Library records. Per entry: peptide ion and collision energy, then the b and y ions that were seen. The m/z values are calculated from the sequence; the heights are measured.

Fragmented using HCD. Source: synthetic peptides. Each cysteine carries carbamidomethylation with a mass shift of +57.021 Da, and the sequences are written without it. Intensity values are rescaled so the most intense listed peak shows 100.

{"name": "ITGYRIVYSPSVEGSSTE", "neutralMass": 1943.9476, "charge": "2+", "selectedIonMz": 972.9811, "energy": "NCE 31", "ions": [[148.060,32,"y1"],[215.139,14,"b2"],[249.108,73,"y2"],[336.140,17,"y3"],[423.172,6,"y4"],[480.194,15,"y5"],[527.290,3,"b9++"],[591.325,25,"b5"],[609.236,34,"y6"],[619.332,12,"b11++"],[668.867,3,"b12++"],[704.409,17,"b6"],[708.305,7,"y7"],[733.388,7,"b13++"],[761.899,5,"b14++"],[803.477,67,"b7"],[892.389,41,"y9"],[899.455,4,"b17++"],[966.541,94,"b8"],[979.421,19,"y10"],[1053.573,100,"b9"],[1142.485,5,"y11"],[1237.658,31,"b11"],[1336.726,45,"b12"],[1465.769,42,"b13"],[1522.790,13,"b14"],[1609.822,8,"b15"],[1696.854,5,"b16"],[1730.823,3,"y16"]]}

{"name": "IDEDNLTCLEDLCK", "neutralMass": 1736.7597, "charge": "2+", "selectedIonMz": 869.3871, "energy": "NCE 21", "ions": [[147.113,13,"y1"],[229.118,20,"b2"],[307.143,33,"y2"],[358.161,12,"b3"],[420.228,16,"y3"],[473.188,17,"b4"],[535.254,38,"y4"],[587.231,29,"b5"],[633.297,2,"y10++"],[664.297,30,"y5"],[690.810,1,"y11++"],[700.315,32,"b6"],[755.332,21,"y12++"],[777.381,24,"y6"],[801.362,10,"b7"],[812.845,9,"y13++"],[937.412,52,"y7"],[961.393,5,"b8"],[1038.459,100,"y8"],[1074.477,5,"b9"],[1151.543,18,"y9"],[1203.520,7,"b10"],[1265.586,13,"y10"],[1318.547,6,"b11"],[1380.613,11,"y11"],[1431.631,4,"b12"],[1509.656,5,"y12"],[1591.661,4,"b13"],[1624.683,4,"y13"]]}

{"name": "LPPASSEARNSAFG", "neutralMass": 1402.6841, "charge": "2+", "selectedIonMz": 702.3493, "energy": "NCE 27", "ions": [[211.144,18,"b2"],[223.108,3,"y2"],[308.197,1,"b3"],[379.234,2,"b4"],[591.299,4,"b12++"],[597.281,11,"y12++"],[645.807,100,"y13++"],[651.321,1,"y6"],[664.833,4,"b13++"],[722.358,3,"y7"],[938.433,3,"y9"],[1025.465,6,"y10"],[1096.502,3,"y11"],[1181.591,2,"b12"],[1193.555,56,"y12"],[1290.607,1,"y13"]]}

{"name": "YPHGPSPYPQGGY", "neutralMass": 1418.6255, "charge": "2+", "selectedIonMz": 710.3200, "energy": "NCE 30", "ions": [[182.081,33,"y1"],[239.103,13,"y2"],[261.123,4,"b2"],[296.124,11,"y3"],[368.674,3,"b7++"],[398.182,8,"b3"],[424.183,7,"y4"],[450.206,5,"b8++"],[455.204,5,"b4"],[498.732,8,"b9++"],[521.235,92,"y5"],[552.257,2,"b5"],[562.762,9,"b10++"],[591.272,8,"b11++"],[619.783,9,"b12++"],[628.788,2,"y12++"],[639.289,37,"b6"],[684.299,3,"y6"],[736.341,10,"b7"],[781.352,6,"y7"],[899.405,100,"b8"],[996.457,4,"b9"],[1022.458,1,"y10"],[1124.516,20,"b10"],[1181.537,6,"b11"],[1238.559,5,"b12"]]}

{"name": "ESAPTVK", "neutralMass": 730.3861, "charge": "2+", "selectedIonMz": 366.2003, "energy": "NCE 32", "ions": [[147.113,44,"y1"],[217.082,3,"b2"],[222.644,58,"y4++"],[246.181,42,"y2"],[258.163,3,"y5++"],[347.229,41,"y3"],[444.282,100,"y4"],[515.319,22,"y5"],[602.351,9,"y6"]]}

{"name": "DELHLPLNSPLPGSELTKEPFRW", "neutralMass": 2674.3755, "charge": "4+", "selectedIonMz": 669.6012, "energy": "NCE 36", "ions": [[205.097,17,"y1"],[245.077,6,"b2"],[303.163,2,"y4++"],[361.198,3,"y2"],[466.745,3,"b8++"],[482.917,4,"y12+++"],[495.220,22,"b4"],[510.261,5,"b9++"],[605.319,30,"y4"],[608.304,37,"b5"],[646.835,5,"y10++"],[675.346,9,"y11++"],[705.357,6,"b6"],[723.872,100,"y12++"],[734.362,15,"y5"],[780.414,9,"y13++"],[818.441,12,"b7"],[828.941,5,"y14++"],[862.457,12,"y6"],[932.484,6,"b8"],[963.505,16,"y7"],[1019.516,7,"b9"],[1076.589,6,"y8"],[1446.738,4,"y12"]]}

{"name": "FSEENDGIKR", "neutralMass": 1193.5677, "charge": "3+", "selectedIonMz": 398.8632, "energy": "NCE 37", "ions": [[175.119,100,"y1"],[237.163,10,"y4++"],[294.677,6,"y5++"],[303.214,29,"y2"],[351.698,4,"y6++"],[416.220,4,"y7++"],[416.298,6,"y3"],[473.319,71,"y4"],[588.346,26,"y5"],[702.389,36,"y6"],[831.432,29,"y7"]]}

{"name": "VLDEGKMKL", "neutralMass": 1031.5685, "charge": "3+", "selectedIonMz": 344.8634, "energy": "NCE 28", "ions": [[132.102,28,"y1"],[213.160,9,"b2"],[260.197,31,"y2"],[288.681,13,"y5++"],[328.187,3,"b3"],[353.202,15,"y6++"],[391.237,26,"y3"],[410.715,67,"y7++"],[467.257,46,"y8++"],[519.332,9,"y4"],[576.354,72,"y5"],[705.396,56,"y6"],[820.423,100,"y7"]]}